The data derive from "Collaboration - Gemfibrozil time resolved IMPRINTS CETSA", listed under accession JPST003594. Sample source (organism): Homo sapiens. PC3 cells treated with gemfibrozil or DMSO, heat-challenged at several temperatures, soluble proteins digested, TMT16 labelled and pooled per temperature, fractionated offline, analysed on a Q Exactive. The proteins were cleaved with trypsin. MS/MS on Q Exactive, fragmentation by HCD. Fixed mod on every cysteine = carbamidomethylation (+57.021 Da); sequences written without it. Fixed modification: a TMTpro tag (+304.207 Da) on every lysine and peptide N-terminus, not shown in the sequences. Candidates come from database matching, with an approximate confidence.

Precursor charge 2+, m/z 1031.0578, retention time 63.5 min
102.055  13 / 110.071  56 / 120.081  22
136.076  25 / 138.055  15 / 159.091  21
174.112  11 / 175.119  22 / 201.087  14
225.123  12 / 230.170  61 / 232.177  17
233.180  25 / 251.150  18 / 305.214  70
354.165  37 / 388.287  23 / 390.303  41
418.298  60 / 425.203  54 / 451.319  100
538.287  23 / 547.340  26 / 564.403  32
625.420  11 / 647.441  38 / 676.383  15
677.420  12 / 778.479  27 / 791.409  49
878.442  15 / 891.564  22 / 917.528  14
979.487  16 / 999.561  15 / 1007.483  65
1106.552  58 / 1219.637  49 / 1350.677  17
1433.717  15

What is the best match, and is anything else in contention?
1) IEEDSEVLMM(+15.99)IK, probable, 95%

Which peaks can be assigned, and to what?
{"y1+": 451.319, "cleaved tag": 305.214, "b6+": 1007.483, "b1+": 418.298, "b7+": 1106.552, "b8+": 1219.637, "b4+": 791.409, "a1+": 390.303, "y3-CH4SO+": 647.441, "y2+": 564.403, "y4-CH4SO+": 778.479, "b2+": 547.340, "y5-CH4SO+": 891.564, "b9+": 1350.677, "a6+": 979.487, "b3+": 676.383, "b5+": 878.442, "b10-CH4SO+": 1433.717, "imm. E": 102.055}

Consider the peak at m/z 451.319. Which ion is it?
m/z 451.319 represents y1+, namely the last residue (K), charge 1+.